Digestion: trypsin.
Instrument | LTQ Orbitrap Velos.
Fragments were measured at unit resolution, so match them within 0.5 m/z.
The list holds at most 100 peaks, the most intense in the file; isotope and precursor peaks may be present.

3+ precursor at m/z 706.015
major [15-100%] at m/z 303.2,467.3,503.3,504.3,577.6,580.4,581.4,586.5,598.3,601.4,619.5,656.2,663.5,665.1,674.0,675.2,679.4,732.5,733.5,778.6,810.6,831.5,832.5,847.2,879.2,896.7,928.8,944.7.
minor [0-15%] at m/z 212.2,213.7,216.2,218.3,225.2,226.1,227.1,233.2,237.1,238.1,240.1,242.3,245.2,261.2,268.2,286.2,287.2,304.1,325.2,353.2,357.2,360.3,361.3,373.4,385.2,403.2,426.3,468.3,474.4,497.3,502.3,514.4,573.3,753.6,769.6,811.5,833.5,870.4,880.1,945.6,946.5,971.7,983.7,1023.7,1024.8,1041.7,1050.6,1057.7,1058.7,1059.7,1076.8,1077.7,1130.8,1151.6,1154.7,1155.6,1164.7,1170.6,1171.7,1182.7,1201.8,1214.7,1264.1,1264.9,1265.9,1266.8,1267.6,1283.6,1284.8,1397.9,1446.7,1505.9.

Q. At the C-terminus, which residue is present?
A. Arginine (R).

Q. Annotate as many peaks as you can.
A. 233.2 [a2]; 261.2 [b2]; 360.3 [b3]; 426.3 [y3]; 497.3 [b4]; 573.3 [y4]; 580.4 [y14-H2O+++]; 619.5 [y15+++]; 753.6 [y12++]; 810.6 [y13++]; 879.2 [y14++]; 928.8 [y15++]; 971.7 [b16++]; 1041.7 [b9]; 1170.6 [b10]; 1171.7 [b10 isotope]; 1283.6 [b11]

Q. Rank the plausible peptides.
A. FIVHNTSELELLM(+15.99)M(+15.99)HNR
P(correct): 99%

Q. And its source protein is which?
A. Large ribosomal subunit protein eL32y (RPL32B, Q9FHG2), residues 75 to 91.